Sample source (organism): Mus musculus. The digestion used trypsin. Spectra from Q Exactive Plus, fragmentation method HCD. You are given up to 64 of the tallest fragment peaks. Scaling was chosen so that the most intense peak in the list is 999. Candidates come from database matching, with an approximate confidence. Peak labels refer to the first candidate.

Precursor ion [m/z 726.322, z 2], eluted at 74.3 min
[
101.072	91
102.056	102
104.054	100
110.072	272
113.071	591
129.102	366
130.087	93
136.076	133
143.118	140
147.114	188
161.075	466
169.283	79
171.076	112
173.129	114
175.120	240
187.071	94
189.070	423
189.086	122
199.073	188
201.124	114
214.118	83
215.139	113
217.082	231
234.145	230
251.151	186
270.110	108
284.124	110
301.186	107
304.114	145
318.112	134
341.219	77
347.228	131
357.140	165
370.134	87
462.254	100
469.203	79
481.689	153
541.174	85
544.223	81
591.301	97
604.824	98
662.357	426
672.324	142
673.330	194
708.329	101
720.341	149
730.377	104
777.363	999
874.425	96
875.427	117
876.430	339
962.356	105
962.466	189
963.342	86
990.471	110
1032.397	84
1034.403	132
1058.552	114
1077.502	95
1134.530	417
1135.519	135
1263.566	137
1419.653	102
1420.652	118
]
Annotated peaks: 147.114 y1 +K, 234.145 y2 +S, 347.228 y3 +I, 462.254 y4 +D, 591.301 y5 +E, 720.341 y6 +E, 777.363 y7 +G, 876.430 y8 +V, 990.471 y9 +N, 1077.502 y10 +S, 1134.530 y11 +G, 1263.566 y12 +E, 189.070 b2 +GM, 318.112 b3 +E, 129.102 y1-H2O, 130.087 y1-NH3, 161.075 a2, 102.056 Imm-E, 104.054 Imm-M
Assignment: GMEGSNVGEEDISK
ID confidence: 99%
PTMs: none
Backbone bonds with an ion: 12 of 13
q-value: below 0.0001
Precursor neutral mass: 1450.629 Da